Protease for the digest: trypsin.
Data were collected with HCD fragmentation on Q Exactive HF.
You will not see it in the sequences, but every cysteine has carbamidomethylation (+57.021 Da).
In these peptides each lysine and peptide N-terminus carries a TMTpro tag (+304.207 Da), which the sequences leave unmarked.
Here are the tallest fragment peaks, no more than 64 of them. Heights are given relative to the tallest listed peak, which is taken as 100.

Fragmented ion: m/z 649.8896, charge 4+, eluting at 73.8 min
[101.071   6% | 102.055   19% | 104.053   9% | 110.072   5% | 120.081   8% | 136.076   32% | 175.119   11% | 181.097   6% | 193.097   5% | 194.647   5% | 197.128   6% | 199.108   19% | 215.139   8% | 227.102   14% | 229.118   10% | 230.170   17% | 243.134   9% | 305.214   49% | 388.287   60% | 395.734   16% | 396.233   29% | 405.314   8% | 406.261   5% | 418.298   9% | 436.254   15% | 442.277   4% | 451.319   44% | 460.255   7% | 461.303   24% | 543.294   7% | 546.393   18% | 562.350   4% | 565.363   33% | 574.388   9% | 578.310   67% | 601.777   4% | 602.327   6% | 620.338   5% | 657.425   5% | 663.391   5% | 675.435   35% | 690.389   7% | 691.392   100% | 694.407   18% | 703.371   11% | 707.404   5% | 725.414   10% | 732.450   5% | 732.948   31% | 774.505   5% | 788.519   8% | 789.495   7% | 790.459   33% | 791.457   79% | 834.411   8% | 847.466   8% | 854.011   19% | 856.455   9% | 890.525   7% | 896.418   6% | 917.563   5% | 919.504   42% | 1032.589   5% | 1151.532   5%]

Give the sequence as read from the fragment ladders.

Neutral mass 2595.529 Da (precursor m/z 649.8896, 4+).

Reading the y ions from the C-terminus, with water plus a proton (19.018) as the start:
y1 451.319: +432.301 = K(+304.21)
y2 565.363: +114.044 = N
y3 694.407: +129.044 = E
y4 791.457: +97.050 = P
y5 890.525: +99.068 = V
How far from the last y ion to MH+? 1706.01 = a gap that this step does not resolve

b ladder, starting at 1.007 for a proton, read from the N-terminus:
b1 406.261: +405.254 = T with the terminal +304.21
b3 578.310: +172.049 = a mass that would fit D + G
b4 691.392: +113.082 = L/I
b5 790.459: +99.067 = V
b6 919.504: +129.045 = E
b7 1032.589: +113.085 = L/I

Between the cleavages of b 1032.589 and y 890.525, by the precursor mass: 674.43 = a gap that this step does not resolve

Partial sequence: T[172.049 Da]LVEL[674.43 Da]VPENK. Each L may be isoleucine.

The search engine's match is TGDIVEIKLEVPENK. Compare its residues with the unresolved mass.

172.049: GD, 172.048 by calculation
674.43: K[TMTpro]LE, 674.429 by calculation
The whole peptide comes to 2595.531 Da, against 2595.529 measured.

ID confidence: 99%
Peaks accounted for: Imm-E 102.055 | internal VP 197.128 | internal PE-CO 199.108 | internal EI-CO 215.139 | internal PE 227.102 | internal DI 229.118 | internal EI 243.134 | intact tag 305.214 | y4^2 396.233 | b1 406.261 | y1 451.319 | internal IK 546.393 | y2 565.363 | b3 578.310 | internal EIK-H2O 657.425 | internal EIK 675.435 | b4 691.392 | y3 694.407 | b8^2 732.948 | internal VEIK 774.505 | internal EIKL 788.519 | b9^2 789.495 | b5 790.459 | y4 791.457 | b10^2 854.011 | y5 890.525 | b6 919.504 | b7 1032.589
Likely also present: MPSAVGYQPTLSTEMGTLQER/4 at m/z 650.83, with y1 175.119 | b3 620.338 | y6 703.371 | y7 834.411 | b6 847.466 | y10 1151.532